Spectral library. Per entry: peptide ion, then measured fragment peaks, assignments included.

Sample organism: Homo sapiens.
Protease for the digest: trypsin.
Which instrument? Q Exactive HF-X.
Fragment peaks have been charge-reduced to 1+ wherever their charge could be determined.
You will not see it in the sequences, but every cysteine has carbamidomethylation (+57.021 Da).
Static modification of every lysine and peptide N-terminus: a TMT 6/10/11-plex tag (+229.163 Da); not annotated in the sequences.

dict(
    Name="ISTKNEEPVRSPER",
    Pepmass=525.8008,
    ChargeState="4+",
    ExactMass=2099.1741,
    peaks=[(102.055,6,"immonium E"),(110.071,10),(112.087,5,"immonium R-NH3"),(115.087,3),(116.071,3),(158.093,5,"y1-NH3"),(169.134,4),(173.150,2),(175.119,43,"y1"),(181.097,3),(214.929,5),(230.171,28,"whole tag"),(304.162,2,"y2"),(315.260,3,"a1"),(343.255,6,"b1"),(401.215,6,"y3"),(444.800,6,"b4²⁺"),(485.261,3,"y8²⁺"),(488.247,9,"y4"),(494.271,25),(501.075,3),(540.303,4),(558.333,2),(627.322,7,"y5-NH3"),(634.065,5),(653.388,4),(666.358,3,"internal PVRSPE"),(726.391,3,"y6-NH3"),(823.444,17,"y7-NH3"),(840.470,36,"y7"),(875.028,3),(886.985,3),(889.596,7),(895.982,3),(970.515,8),(974.641,3,"a5"),(1002.637,19,"b5"),(1029.085,3),(1103.686,11,"a6"),(1131.680,27,"b6"),(1232.728,13,"a7"),(1260.723,25,"b7"),(1418.883,10),(1602.828,2),(1741.926,3),(1745.047,5),(1758.942,9),(1768.938,5),(1773.938,3),(1785.931,5),(1791.951,4),(1827.119,3),(1846.159,3),(1872.024,4),(1883.143,7),(1899.070,8),(1901.164,24),(1927.051,18),(1944.063,81),(1945.175,3),(2056.279,24),(2070.172,3),(2101.187,100),(2101.294,5)]
)
How sure: high

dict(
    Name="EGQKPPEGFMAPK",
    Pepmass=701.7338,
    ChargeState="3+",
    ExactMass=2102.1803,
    peaks=[(110.071,5),(155.126,5),(156.123,5),(158.130,3),(158.136,5),(173.150,8),(175.119,9),(175.157,3),(176.160,6),(186.153,5),(188.160,5),(230.171,100,"whole tag"),(301.208,4),(313.246,5),(316.201,8),(318.210,12),(329.239,5),(331.219,8,"a1"),(359.214,13,"b1"),(376.277,17,"y1"),(388.242,3,"a2"),(416.235,4,"b2"),(473.330,68,"y2"),(500.252,3),(516.301,7,"a3"),(544.367,16,"y3"),(546.310,6),(561.320,10),(603.331,42),(674.405,24),(730.325,6),(744.428,14),(747.435,8),(822.474,3,"y5"),(873.558,27,"a4"),(879.498,10,"y6"),(901.553,38,"b4"),(998.605,9,"b5"),(1046.523,5),(1070.585,3),(1087.582,9,"y8-H2O"),(1105.593,8,"y8"),(1196.707,9,"a7"),(1202.646,37,"y9"),(1224.702,17,"b7"),(1281.724,15,"b8"),(1400.797,20,"a9"),(1428.791,19,"b9"),(1474.744,4),(1532.840,7),(1560.829,15),(1631.872,12),(1745.988,5),(1788.938,4),(1875.032,4),(1930.054,5),(1944.233,3),(1946.067,14),(1948.074,34),(2087.177,3),(2104.193,92),(3178.812,3),(3193.818,5),(3196.835,5)]
)
How sure: high